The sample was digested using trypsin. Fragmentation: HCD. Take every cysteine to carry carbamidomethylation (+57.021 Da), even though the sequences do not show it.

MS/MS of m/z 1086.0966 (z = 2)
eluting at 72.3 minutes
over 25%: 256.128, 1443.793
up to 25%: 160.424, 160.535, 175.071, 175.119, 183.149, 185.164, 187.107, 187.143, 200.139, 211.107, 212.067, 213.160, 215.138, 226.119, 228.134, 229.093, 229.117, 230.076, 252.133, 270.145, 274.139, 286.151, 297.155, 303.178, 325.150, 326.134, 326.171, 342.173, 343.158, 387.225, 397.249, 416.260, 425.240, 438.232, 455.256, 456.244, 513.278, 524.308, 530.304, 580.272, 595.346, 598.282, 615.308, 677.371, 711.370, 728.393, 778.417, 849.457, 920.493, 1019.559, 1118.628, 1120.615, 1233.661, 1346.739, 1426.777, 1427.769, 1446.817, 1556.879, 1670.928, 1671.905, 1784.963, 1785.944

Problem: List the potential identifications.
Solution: SSVINNLPLDVVAATFNLQR
Confidence in the match: 0.99

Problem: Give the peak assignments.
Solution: 175.119 y1 +R | 303.178 y2 +Q | 416.260 y3 +L | 530.304 y4 +N | 677.371 y5 +F | 778.417 y6 +T | 849.457 y7 +A | 920.493 y8 +A | 1019.559 y9 +V | 1118.628 y10 +V | 1233.661 y11 +D | 1346.739 y12 +L | 1443.793 y13 +P | 1556.879 y14 +L | 1670.928 y15 +N | 1784.963 y16 +N | 175.071 b2 +SS | 274.139 b3 +V | 387.225 b4 +I | 615.308 b6 +NN | 728.393 b7 +L | 286.151 y2-NH3 | 513.278 y4-NH3 | 1426.777 y13-NH3 | 256.128 b3-H2O | 598.282 b6-NH3 | 711.370 b7-NH3 | 185.164 internal VI-CO | 187.107 internal SV | 200.139 internal IN-CO | 213.160 internal VI | 228.134 internal IN | 229.093 internal NN | 229.117 internal LD | 326.171 internal PLD | 425.240 internal PLDV | 524.308 internal PLDVV | 595.346 internal PLDVVA | 1427.769 y13-NH3 isotope

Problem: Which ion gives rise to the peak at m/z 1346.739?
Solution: m/z 1346.739 is labelled y12, which refers to the last 12 residues (LDVVAATFNLQR), charge 1+.